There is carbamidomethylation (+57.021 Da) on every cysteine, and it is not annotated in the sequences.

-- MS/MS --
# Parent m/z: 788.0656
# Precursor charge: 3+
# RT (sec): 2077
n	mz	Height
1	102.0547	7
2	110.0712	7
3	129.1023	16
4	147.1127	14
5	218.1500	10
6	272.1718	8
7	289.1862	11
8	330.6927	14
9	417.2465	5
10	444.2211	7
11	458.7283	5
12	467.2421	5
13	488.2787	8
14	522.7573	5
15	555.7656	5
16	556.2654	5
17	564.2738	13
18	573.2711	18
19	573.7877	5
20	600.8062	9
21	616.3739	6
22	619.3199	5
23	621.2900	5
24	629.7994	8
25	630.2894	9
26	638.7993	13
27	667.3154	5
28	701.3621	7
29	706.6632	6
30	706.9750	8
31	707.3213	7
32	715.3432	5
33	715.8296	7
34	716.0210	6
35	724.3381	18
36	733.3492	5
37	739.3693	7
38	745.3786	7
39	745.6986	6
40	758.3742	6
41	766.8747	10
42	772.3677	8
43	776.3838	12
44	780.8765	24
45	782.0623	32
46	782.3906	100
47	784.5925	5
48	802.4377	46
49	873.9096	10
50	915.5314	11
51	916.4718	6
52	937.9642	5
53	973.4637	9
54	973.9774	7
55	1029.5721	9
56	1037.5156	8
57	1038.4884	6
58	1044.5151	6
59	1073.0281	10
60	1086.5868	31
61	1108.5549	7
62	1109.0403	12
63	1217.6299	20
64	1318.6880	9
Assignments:
147.1127	y1 +K
218.1500	y2 +A
289.1862	y3 +A
417.2465	y4 +Q
488.2787	y5 +A
616.3739	y6 +K
802.4377	y8 +GE
915.5314	y9 +I
1029.5721	y10 +N
1086.5868	y11 +G
1217.6299	y12 +M
1318.6880	y13 +T
444.2211	b4
573.2711	b5 +E
701.3621	b6 +K
458.7283	b8²⁺ +TN
1044.5151	b9 +Q
522.7573	b9²⁺
638.7993	b11²⁺ +TM
667.3154	b12²⁺ +G
724.3381	b13²⁺ +N
780.8765	b14²⁺ +I
873.9096	b16²⁺ +GE
937.9642	b17²⁺ +K
973.4637	b18²⁺ +A
1037.5156	b19²⁺ +Q
1073.0281	b20²⁺ +A
1108.5549	b21²⁺ +A
129.1023	y1-H2O
600.8062	y12-NH3²⁺
564.2738	b10-H2O²⁺
629.7994	b11-H2O²⁺
630.2894	b11-NH3²⁺
715.8296	b13-NH3²⁺
772.3677	b14-NH3²⁺
782.0623	precursor-H2O³⁺
782.3906	precursor-NH3³⁺
102.0547	immonium E
Match: GRTEEKTNQTMGNIGEKAQAAK, secure
Chemical formula: C95H164N32O36S
Calculated mass: 2361.1707 Da
Precursor error: +1.8 ppm
Share of listed intensity explained: 75%
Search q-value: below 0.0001
Order taken from the database: G1-E4, T7-N8, G15-E16

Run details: Digested with trypsin. Fragmentation: HCD; instrument: Orbitrap Exploris 480.